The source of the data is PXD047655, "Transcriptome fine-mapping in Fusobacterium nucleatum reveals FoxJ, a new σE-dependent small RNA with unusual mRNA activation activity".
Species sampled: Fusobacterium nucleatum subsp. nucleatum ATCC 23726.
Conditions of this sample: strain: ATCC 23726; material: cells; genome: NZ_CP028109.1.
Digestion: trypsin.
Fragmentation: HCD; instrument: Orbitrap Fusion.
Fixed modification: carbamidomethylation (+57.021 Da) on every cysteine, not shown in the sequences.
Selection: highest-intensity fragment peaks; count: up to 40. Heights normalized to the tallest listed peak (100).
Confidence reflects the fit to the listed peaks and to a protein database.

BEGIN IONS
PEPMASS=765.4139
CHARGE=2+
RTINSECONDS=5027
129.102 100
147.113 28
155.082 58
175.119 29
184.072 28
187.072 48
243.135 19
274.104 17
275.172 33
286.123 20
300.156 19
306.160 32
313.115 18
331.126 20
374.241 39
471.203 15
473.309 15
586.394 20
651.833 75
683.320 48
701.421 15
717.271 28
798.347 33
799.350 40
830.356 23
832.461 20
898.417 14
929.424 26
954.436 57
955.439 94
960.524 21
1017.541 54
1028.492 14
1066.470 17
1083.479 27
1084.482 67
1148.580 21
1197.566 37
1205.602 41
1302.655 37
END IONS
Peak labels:
y(1)	147.11
y(3)	275.17
y(4)	374.24
y(5)	473.31
y(6)	586.39
y(7)	701.42
y(8)	832.46
y(10)	960.52
y(11)	1017.54
y(12)	1148.58
y(13)	1205.60
y(14)	1302.66
y(14)++	651.83
y(1)-H2O	129.10
int PGM	286.12
int PGMGGA	471.20
Proposed sequence: KVPGMGGAMDLVVGAK
How sure: confident, 99%
Not ruled out: none in contention
Mods: none
Molecular formula: C66H116N18O19S2
Theoretical neutral mass: 1528.8106 Da
Precursor error: +1.8 ppm
Matched intensity: 40%
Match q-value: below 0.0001
Protein: 3-oxoacid CoA-transferase, B subunit (dxnH2, D5RCS1)
Position in protein: 125-140
Taxon: Fusobacterium nucleatum
Observed mass: 1528.813 Da
Likely interfering peptide: GSGELEGVDFTEMR (2+), giving y(1) 175.12, y(2) 306.16, b(4) 331.13, y(5) 683.32, y(6) 798.35, y(8) 954.44, y(9) 1083.48